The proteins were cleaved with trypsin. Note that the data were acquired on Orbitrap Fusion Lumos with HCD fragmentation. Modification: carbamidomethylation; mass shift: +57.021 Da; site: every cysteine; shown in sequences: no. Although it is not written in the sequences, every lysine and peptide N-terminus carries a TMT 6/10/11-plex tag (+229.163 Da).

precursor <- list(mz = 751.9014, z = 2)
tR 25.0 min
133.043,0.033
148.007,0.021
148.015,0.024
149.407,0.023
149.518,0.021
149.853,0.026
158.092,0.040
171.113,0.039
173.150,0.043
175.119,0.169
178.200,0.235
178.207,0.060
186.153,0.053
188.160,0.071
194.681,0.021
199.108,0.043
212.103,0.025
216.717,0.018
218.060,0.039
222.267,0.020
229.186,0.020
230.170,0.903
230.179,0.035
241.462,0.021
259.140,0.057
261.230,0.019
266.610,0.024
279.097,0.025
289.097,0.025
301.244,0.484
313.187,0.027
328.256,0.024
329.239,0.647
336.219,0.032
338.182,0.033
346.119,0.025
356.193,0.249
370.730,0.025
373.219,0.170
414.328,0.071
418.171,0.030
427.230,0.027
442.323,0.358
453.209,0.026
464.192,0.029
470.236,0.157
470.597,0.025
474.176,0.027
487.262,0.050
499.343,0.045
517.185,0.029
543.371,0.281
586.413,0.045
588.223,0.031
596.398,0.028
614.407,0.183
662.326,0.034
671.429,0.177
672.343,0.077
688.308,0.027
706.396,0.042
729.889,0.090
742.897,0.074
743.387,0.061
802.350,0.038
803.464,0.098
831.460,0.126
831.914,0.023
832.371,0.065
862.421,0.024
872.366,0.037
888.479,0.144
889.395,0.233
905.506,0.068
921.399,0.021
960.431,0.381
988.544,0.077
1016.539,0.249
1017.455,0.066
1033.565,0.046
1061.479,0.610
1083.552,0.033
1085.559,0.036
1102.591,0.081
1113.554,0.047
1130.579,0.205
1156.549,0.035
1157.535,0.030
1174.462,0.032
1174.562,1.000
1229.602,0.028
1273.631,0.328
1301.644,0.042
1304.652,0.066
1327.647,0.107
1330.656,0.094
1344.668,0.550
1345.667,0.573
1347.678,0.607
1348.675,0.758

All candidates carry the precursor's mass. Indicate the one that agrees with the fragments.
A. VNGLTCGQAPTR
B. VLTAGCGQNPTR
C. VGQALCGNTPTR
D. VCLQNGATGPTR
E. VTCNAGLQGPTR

B
Ion matches (b and y): 5 for A, 18 for B, 5 for C, 5 for D and 5 for E.

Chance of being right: 99%
Annotated peaks: 1174.562 y_11 | 230.170 intact tag | 329.239 b_1 | 1061.479 y_10 | 301.244 a_1 | 960.431 y_9 | 442.323 b_2 | 543.371 b_3 | 356.193 y_3-17 | 1016.539 b_8 | 889.395 y_8 | 1130.579 b_9 | 614.407 b_4 | 671.429 b_5 | 373.219 y_3 | 175.119 y_1 | 470.236 y_4-17 | 888.479 b_7 | 831.460 b_6 | 803.464 a_6 | 1102.591 a_9 | 988.544 a_8 | 672.343 y_6 | 742.897 parent-18^2 | 414.328 a_2 | 832.371 y_7 | 743.387 parent-17^2 | 259.140 y_2-17 | 487.262 y_4 | 1113.554 b_9-17 | 586.413 a_4 | 199.108 int PT | 158.092 y_1-17 | 218.060 int GC | 171.113 int PT-28 | 872.366 y_8-17 | 1156.549 y_11-18 | 133.043 C(cam) immonium | 1157.535 y_11-17 | 596.398 b_4-18 | 212.103 int NP | 289.097 int AGC | 346.119 int CGQ